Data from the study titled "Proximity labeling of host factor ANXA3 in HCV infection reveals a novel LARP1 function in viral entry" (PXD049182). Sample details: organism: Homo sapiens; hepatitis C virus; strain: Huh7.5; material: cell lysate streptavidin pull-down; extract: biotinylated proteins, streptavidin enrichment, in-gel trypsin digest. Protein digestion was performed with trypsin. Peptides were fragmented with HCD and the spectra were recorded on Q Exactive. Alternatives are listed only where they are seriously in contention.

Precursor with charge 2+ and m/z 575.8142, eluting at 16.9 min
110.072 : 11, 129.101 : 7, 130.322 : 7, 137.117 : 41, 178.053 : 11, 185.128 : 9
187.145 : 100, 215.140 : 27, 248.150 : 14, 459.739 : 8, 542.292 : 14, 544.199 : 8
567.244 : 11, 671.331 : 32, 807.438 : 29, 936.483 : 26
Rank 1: TLEK(+8)ETQQR(+10)
How sure: 99%
Modifications: a heavy SILAC label on K4 and a heavy SILAC label on R9; Elemental formula: C34[13C]12H81N9[15N]6O18; Precursor error: +2.6 ppm; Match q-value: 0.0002; From protein: Nestin (NES, P48681); Stretches of unproven order: T1-L2, T6-Q8
Ions assigned: 185.128 = y1 | 542.292 = y4 | 671.331 = y5 | 807.438 = y6 | 936.483 = y7 | 215.140 = b2 | 459.739 = y7-18^2+ | 187.145 = a2